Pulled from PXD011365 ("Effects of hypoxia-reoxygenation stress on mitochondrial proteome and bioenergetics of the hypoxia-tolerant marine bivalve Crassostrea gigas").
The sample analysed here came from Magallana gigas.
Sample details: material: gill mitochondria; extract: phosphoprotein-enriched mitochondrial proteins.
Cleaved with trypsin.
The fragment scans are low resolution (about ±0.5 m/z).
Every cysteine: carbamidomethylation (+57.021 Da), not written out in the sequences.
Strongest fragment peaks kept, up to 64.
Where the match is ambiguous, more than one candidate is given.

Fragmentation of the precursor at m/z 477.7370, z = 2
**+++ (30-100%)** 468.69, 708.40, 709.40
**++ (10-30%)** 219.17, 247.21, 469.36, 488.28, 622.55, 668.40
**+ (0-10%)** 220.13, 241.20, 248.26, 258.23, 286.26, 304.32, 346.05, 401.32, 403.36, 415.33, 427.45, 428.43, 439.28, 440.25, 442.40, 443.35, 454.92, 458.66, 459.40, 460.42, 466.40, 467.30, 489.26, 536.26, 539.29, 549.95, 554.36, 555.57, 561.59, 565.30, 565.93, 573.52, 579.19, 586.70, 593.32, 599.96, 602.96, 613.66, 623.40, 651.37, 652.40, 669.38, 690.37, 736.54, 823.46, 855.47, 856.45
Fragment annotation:
  401.32 y3 +PER
  488.28 y4 +S
  708.40 y6 +GY
  855.47 y7 +F
  428.43 y7++
  247.21 b2 +VF
  467.30 b4 +GY
  536.26 b5-H2O
  219.17 a2
  439.28 a4
  468.69 precursor-H2O++
  489.26 y4 iso1
  709.40 y6 iso1
  856.45 y7 iso1
First choice: VFGYSPER (99%)
PTMs: none
Formula: C44H63N11O13
Calculated monoisotopic mass: 953.4607 Da
Cleavages seen: 4 of 7
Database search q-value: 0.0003
Observed mass: 953.459 Da
Order not shown by the fragments: G3-Y4, P6-R8